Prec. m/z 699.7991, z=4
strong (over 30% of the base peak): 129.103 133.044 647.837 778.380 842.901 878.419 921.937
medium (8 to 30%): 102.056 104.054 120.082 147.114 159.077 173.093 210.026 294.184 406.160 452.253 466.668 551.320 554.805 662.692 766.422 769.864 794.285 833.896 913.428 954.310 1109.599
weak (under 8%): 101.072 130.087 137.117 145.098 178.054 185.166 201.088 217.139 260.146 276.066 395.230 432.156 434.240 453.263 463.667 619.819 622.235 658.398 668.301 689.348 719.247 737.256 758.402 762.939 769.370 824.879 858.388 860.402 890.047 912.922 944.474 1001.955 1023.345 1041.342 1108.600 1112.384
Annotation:
| m/z | ion |
|---|---|
| 147.114 | y1+ |
| 294.184 | y2+ |
| 395.230 | y3+ |
| 452.253 | y4+ |
| 551.320 | y5+ |
| 1108.600 | y11+ |
| 554.805 | y11++ |
| 647.837 | y13++ |
| 778.380 | y15++ |
| 842.901 | y16++ |
| 878.419 | y17++ |
| 921.937 | y18++ |
| 1001.955 | y19++ |
| 668.301 | y19+++ |
| 260.146 | b2+ |
| 622.235 | b5+ |
| 737.256 | b6+ |
| 794.285 | b7+ |
| 954.310 | b8+ |
| 1041.342 | b9+ |
| 1112.384 | b10+ |
| 129.103 | y1-H2O+ |
| 130.087 | y1-NH3+ |
| 434.240 | y4-H2O+ |
| 689.348 | y14-H2O++ |
| 769.370 | y15-H2O++ |
| 769.864 | y15-NH3++ |
| 833.896 | y16-H2O++ |
| 912.922 | y18-H2O++ |
| 913.428 | y18-NH3++ |
| 719.247 | b6-H2O+ |
| 1023.345 | b9-H2O+ |
| 159.077 | int(SA) |
| 173.093 | int(AE-CO) |
| 201.088 | int(AE) |
| 276.066 | int(DC(cam)) |
| 102.056 | Imm-E |
| 104.054 | Imm-M |
| 120.082 | Imm-F |
| 133.044 | Imm-C(cam) |
Sequence: MKDC(cam)SN(deam)GC(cam)SAEC(cam)TGEGGSKEVVGTFK
Confidence: very strong, 99%
Precursor error: +5.9 ppm | Source protein: Branched-chain-amino-acid aminotransferase, cytosolic (BCAT1, P54687) | Location: 1-26 | Residues the ladder does not order: M1-K2, D3-S5, C12-T13, G14-E15, G16-V21

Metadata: The sample originates from Homo sapiens. Recorded for this sample: extract: whole proteome; method: triplex SILAC (light/medium/heavy), basic reversed-phase fractionation, Q Exactive; silac mix: light DMSO, medium lenalidomide 1 uM, heavy lenalidomide 10 uM; fraction: 14. The peptides result from digestion with trypsin. Peptides were fragmented with HCD.